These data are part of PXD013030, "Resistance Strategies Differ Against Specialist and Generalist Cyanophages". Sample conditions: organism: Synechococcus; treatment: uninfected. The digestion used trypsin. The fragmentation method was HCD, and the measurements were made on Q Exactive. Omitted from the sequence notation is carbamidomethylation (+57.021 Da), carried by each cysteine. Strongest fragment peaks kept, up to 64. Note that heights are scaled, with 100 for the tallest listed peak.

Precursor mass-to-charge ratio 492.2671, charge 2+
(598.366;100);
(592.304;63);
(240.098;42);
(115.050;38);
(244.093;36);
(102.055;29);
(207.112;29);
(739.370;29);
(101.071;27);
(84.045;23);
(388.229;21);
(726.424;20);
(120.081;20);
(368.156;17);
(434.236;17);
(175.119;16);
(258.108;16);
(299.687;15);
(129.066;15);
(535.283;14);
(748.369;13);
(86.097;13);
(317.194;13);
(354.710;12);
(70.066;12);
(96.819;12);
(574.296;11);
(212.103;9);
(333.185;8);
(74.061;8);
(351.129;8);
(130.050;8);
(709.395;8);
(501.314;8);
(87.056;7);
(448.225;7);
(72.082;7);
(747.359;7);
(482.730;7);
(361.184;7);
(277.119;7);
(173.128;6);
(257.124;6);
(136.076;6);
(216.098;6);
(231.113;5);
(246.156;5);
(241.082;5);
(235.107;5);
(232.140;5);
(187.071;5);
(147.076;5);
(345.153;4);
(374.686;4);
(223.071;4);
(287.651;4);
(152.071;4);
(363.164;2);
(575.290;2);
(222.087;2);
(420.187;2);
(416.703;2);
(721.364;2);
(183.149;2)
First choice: EQQPLAAAR
How sure: confident, 99%
Molecular formula: C41H70N14O14
Error: +0.1 ppm
Explained intensity: 45%
Bond coverage: 7 of 8
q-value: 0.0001
Measured neutral mass: 982.520 Da
Order not shown by the fragments: E1-Q2
Identified fragments:
(598.366;100) <y6>;
(592.304;63) <?>;
(240.098;42) <b2-H2O>;
(115.050;38) <?>;
(244.093;36) <?>;
(102.055;29) <a1>;
(207.112;29) <?>;
(739.370;29) <?>;
(101.071;27) <imm. Q>;
(84.045;23) <imm. E-H2O>;
(388.229;21) <y4>;
(726.424;20) <y7>;
(120.081;20) <?>;
(368.156;17) <b3-H2O>;
(434.236;17) <?>;
(175.119;16) <y1>;
(258.108;16) <b2>;
(299.687;15) <y6++>;
(129.066;15) <?>;
(535.283;14) <?>;
(748.369;13) <?>;
(86.097;13) <imm. L/I>;
(317.194;13) <y3>;
(354.710;12) <?>;
(70.066;12) <imm. P>;
(96.819;12) <?>;
(574.296;11) <?>;
(212.103;9) <?>;
(333.185;8) <?>;
(74.061;8) <?>;
(351.129;8) <?>;
(130.050;8) <?>;
(709.395;8) <y7-NH3>;
(501.314;8) <y5>;
(87.056;7) <?>;
(448.225;7) <?>;
(72.082;7) <?>;
(747.359;7) <?>;
(482.730;7) <?>;
(361.184;7) <?>;
(277.119;7) <?>;
(173.128;6) <?>;
(257.124;6) <?>;
(136.076;6) <?>;
(216.098;6) <?>;
(231.113;5) <?>;
(246.156;5) <y2>;
(241.082;5) <b2-NH3>;
(235.107;5) <?>;
(232.140;5) <?>;
(187.071;5) <?>;
(147.076;5) <?>;
(345.153;4) <?>;
(374.686;4) <?>;
(223.071;4) <?>;
(287.651;4) <?>;
(152.071;4) <?>;
(363.164;2) <?>;
(575.290;2) <?>;
(222.087;2) <?>;
(420.187;2) <?>;
(416.703;2) <?>;
(721.364;2) <?>;
(183.149;2) <?>
Probably co-isolated: GGEFGTTTGR, 2+, precursor 491.73. Ions: b2 115.050, y2 232.140, b3 244.093, y3 333.185, y4 434.236, y5 535.283, y6 592.304, y7 739.370